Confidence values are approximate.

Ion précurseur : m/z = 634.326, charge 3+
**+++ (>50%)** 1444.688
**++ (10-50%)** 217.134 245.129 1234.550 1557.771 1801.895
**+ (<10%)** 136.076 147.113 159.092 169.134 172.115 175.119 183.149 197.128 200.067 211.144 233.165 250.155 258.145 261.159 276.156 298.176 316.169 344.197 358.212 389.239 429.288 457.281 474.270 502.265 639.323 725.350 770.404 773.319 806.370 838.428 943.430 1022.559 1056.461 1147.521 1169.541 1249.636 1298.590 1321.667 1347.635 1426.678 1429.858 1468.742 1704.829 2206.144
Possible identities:
* VPFIPISGFHGDNMLEK (firm, 99%)
Molecular formula: C88H133N21O24S; Neutral mass: 1899.956 Da; Specificity: one end was not made by the enzyme
Annotation: y1 147.113, y2 276.156, y3 389.239, y7 806.370, y8 943.430, y10 1147.521, y11 1234.550, y12 1347.635, y13 1444.688, y14 1557.771, y15 1704.829, y16 1801.895, b2 197.128, b3 344.197, b4 457.281, y2-H2O 258.145, y4-H2O 502.265, y13-H2O 1426.678, b12-H2O 1249.636, a2 169.134, a4 429.288, internal IP-CO 183.149, internal IP 211.144, internal PF-CO 217.134, internal FI-CO 233.165, internal PF 245.129, internal FI 261.159, internal PIS 298.176, internal PFI 358.212, internal PISGFH 639.323

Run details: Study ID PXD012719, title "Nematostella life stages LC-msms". The sample was taken from Nematostella vectensis. The peptides result from digestion with trypsin. Instrument = Q Exactive. These are deconvoluted peaks, so an ion of higher charge, the precursor included, can appear at its 1+ m/z.